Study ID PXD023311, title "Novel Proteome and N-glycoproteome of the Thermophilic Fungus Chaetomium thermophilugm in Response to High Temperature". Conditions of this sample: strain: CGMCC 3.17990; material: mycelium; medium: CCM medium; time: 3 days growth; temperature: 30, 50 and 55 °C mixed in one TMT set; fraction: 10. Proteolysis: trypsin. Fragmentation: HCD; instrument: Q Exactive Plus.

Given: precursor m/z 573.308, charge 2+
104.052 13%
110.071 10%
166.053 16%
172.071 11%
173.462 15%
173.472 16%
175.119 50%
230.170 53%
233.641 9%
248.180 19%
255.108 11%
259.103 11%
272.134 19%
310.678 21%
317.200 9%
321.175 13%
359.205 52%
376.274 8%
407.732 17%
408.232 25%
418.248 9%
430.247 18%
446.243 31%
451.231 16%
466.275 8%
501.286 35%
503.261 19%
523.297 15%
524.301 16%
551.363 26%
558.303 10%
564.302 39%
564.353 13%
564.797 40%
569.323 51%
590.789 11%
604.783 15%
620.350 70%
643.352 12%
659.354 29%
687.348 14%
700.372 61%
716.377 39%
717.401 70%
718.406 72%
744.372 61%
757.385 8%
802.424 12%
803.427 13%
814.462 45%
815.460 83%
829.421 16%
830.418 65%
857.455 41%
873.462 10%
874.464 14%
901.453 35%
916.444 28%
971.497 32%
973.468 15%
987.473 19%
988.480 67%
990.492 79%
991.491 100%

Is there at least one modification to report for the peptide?
Yes, the peptide is modified: a TMT 6/10/11-plex tag on the N-terminus.

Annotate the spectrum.
175.12,y1
643.35,y6
700.37,y7
829.42,y8
317.20,b1
446.24,b2
503.26,b3
687.35,b5
744.37,b6
857.46,b7
971.50,b8
272.13,y2-NH3
418.25,a2
564.30,precursor-H2O++
564.80,precursor-NH3++
230.17,whole tag

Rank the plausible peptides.
(tmt)-SEGPSGLNR, confident, 99%
Probably co-isolated: (tmt)-EAAASGNAPPPGPPPR (3+, m/z 572.31): b2 430.25, y4 466.28, b3 501.29, y5 523.30, y6 620.35, b5 659.35, b6 716.38, y7 717.40, b7 830.42, b8 901.45